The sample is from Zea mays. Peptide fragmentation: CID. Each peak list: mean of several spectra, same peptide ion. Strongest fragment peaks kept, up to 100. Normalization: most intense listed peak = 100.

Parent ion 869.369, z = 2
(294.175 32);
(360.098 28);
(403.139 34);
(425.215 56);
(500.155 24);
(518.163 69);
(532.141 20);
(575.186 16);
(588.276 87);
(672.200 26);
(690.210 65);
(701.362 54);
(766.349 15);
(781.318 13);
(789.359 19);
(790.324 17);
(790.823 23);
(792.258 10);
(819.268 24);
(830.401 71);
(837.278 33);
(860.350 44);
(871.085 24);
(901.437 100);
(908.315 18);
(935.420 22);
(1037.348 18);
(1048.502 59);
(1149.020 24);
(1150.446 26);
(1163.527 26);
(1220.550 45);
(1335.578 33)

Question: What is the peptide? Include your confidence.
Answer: ASDEDGDFAELYMFK
Confidence in the match: almost certain, 99%

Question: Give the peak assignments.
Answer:
294.175 → y2
360.098 → int. DED
403.139 → b4
425.215 → y3
500.155 → b5-H2O
518.163 → b5
575.186 → b6
588.276 → y4
672.200 → b7-H2O
690.210 → b7
701.362 → y5
781.318 → y13-H2O++
790.324 → y13++
790.823 → y13++ M+1
819.268 → b8-H2O
830.401 → y6
837.278 → b8
860.350 → p-H2O++
901.437 → y7
908.315 → b9
1037.348 → b10
1048.502 → y8
1150.446 → b11
1163.527 → y9
1220.550 → y10
1335.578 → y11

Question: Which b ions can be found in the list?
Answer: b4, b5, b6, b7, b8, b9, b10 and b11.

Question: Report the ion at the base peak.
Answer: m/z 901.437 corresponds to y7, i.e. the last 7 residues (AELYMFK), charge 1+.